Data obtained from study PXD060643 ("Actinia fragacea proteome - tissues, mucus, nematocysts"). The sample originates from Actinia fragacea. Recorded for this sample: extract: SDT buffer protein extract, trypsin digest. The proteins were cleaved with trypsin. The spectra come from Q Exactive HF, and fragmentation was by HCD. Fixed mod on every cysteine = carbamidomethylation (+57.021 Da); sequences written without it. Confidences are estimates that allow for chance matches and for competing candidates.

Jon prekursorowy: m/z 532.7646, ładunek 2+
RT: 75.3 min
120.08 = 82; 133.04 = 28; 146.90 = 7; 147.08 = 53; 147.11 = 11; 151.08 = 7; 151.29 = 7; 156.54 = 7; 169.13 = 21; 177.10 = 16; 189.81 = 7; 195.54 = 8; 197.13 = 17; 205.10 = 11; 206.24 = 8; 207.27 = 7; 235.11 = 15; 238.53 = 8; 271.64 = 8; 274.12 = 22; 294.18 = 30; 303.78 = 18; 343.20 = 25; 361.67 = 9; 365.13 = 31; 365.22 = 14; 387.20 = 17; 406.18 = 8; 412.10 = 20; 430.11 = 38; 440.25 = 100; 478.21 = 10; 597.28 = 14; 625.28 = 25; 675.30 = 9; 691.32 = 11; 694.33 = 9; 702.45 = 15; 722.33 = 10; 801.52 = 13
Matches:
1. GFCLFPPVAG (confidence 99%)
Mods: only the fixed ones
Molecular formula: C51H73N11O12S
Calculated mass: 1063.5161 Da
Matched intensity: 67%
Protein: KappaPI-actitoxin-Avd3e-like (LOC116295041, A0A6P8HTQ4)
Residues: 79-88
Peptide ends: one end was not made by the enzyme
Order not shown by the fragments: G1-F2, P7-V8, A9-G10
Fragment assignments:
440.25	y5
120.08	imm F
147.08	y2
365.13	b3
294.18	int. PPV
133.04	imm C(cam)
625.28	b5
343.20	y4
274.12	int. CL
169.13	int. PV-CO
197.13	int. PV
177.10	a2
597.28	a5
365.22	int. PPVA
205.10	b2
478.21	b4
722.33	b6
694.33	a6